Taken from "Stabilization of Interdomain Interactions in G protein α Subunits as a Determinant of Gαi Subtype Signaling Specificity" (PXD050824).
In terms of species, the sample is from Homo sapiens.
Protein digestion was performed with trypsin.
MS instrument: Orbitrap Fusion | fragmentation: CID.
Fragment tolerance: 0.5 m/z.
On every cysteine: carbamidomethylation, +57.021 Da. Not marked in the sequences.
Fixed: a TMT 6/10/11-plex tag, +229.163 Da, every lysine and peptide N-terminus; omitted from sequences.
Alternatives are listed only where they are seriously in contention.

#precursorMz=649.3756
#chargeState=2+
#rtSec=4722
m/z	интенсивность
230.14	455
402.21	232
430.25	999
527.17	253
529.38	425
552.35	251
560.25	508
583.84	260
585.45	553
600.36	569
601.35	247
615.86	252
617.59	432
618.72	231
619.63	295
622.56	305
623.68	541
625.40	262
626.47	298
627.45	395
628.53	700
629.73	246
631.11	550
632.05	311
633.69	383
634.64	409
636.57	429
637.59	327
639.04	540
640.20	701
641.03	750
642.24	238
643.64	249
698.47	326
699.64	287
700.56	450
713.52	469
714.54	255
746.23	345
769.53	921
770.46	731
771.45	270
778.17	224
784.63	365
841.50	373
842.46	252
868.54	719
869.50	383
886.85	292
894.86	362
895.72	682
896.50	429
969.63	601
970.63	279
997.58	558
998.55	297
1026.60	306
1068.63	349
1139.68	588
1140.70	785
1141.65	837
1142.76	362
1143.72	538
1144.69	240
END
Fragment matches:
mz,ion
585.45,y6+
698.47,y7+ +L
769.53,y8+ +A
868.54,y9+ +V
997.58,y10+ +E
430.25,b2+ +AE
529.38,b3+ +V
600.36,b4+ +A
713.52,b5+ +L
841.50,b7+ +GA
969.63,b8+ +Q
1026.60,b9+ +G
402.21,a2+
640.20,precursor-H2O++
601.35,b4+ M+1
714.54,b5+ M+1
842.46,b7+ M+1
869.50,y9+ M+1
970.63,b8+ M+1
998.55,y10+ M+1
Putative peptide: AEVALGAQGPR - very high, 99%
Modifications: only the fixed ones | Molecular formula: C53[13C]4H97N16[15N]O17 | Error: +1.0 ppm | Share of listed intensity explained: 34% | Taxon: Homo sapiens